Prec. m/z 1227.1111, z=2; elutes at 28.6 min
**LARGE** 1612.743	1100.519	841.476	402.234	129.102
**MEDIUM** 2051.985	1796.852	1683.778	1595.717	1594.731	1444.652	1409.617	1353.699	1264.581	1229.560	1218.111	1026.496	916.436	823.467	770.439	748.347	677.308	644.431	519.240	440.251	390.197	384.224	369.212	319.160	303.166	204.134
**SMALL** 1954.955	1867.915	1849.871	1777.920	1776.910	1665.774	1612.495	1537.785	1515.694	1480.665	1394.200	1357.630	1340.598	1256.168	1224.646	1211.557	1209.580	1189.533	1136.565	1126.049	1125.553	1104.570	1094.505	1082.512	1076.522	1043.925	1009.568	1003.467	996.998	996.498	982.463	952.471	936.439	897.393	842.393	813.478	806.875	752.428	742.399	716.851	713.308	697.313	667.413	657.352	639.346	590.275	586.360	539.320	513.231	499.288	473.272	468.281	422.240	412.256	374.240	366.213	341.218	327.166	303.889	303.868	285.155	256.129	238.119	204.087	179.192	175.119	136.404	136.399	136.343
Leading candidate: SSKVPSALAPASQEPSPAASAEADGK
How sure: 99%
Monoisotopic mass: 2452.2082 Da
Protein match: Dynamin-1-like protein (DNM1L, O00429)
Protein positions: 533-558
Taxon: Homo sapiens
Neutral mass: 2452.208 Da
Order not fixed by the main ion series: S1-K3, P17-A18, G25-K26
Assignments: 204.134 is y2; 319.160 is y3; 390.197 is y4; 519.240 is y5; 590.275 is y6; 677.308 is y7; 748.347 is y8; 916.436 is y10; 1003.467 is y11; 1100.519 is y12; 1229.560 is y13; 1357.630 is y14; 1444.652 is y15; 1515.694 is y16; 1612.743 is y17; 806.875 is y17(2+); 1683.778 is y18; 842.393 is y18(2+); 1796.852 is y19; 1867.915 is y20; 2051.985 is y22; 1026.496 is y22(2+); 303.166 is b3; 402.234 is b4; 499.288 is b5; 657.352 is b7; 770.439 is b8; 841.476 is b9; 1009.568 is b11; 1224.646 is b13; 1353.699 is b14; 1537.785 is b16; 1776.910 is b19; 1125.553 is b24(2+); 129.102 is y1-H2O; 1082.512 is y12-H2O; 1211.557 is y13-H2O; 1340.598 is y14-NH3; 1594.731 is y17-H2O; 1595.717 is y17-NH3; 1665.774 is y18-H2O; 285.155 is b3-H2O; 384.224 is b4-H2O; 639.346 is b7-H2O; 752.428 is b8-H2O; 823.467 is b9-H2O; 374.240 is a4; 813.478 is a9; 1218.111 is precursor-H2O(2+); 238.119 is internal-PSA-H2O; 256.129 is internal-PSA; 327.166 is internal-APAS; 369.212 is internal-PSAL; 412.256 is internal-SKVP; 440.251 is internal-PSALA; 513.231 is internal-PASQE; 1126.049 is b24(2+)+i; 1777.920 is b19+i

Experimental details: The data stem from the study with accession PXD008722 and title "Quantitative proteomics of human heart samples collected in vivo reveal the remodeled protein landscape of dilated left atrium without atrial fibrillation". The sample originates from Homo sapiens. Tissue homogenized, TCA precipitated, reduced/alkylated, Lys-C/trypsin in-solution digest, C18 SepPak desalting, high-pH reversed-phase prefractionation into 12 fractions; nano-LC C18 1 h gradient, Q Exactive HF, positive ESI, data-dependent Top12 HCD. Conditions of this sample: material: right atrium biopsy; clinical group: mitral valve regurgitation; fraction: 10. Peptides were produced with trypsin as the protease. Fragmentation was done with HCD.